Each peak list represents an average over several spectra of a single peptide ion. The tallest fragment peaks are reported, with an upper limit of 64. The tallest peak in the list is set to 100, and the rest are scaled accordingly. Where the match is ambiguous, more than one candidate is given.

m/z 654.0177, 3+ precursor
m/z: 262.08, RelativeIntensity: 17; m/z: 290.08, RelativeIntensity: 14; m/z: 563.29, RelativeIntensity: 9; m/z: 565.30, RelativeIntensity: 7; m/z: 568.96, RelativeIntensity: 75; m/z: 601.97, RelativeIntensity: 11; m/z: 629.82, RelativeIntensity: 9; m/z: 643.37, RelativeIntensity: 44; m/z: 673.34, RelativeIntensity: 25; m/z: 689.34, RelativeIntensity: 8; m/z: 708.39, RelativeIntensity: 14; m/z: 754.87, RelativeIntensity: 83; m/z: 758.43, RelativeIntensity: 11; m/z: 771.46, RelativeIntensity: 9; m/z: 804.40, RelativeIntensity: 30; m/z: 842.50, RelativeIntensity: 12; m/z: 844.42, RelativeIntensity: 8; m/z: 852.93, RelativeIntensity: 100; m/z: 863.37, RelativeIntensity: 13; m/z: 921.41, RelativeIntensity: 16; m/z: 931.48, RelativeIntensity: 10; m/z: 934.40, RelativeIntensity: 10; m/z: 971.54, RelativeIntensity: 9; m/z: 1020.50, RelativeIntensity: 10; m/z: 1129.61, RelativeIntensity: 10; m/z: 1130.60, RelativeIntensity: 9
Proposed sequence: VGVPVYSEGTEAKPSQIAK (confident)
Mods: none; Monoisotopic mass: 1959.0313 Da; Share of listed intensity explained: 76%
Peak identities: y11++ at 565.30; y16+++ at 568.96; y17+++ at 601.97; y12++ at 629.82; y6 at 643.37; y13++ at 673.34; y14++ at 754.87; y7 at 771.46; y15++ at 804.40; y8 at 842.50; y16-NH3++ at 844.42; y16++ at 852.93; y9 at 971.54; y11 at 1129.61

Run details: The sample comes from Zea mays. The fragmentation method was CID.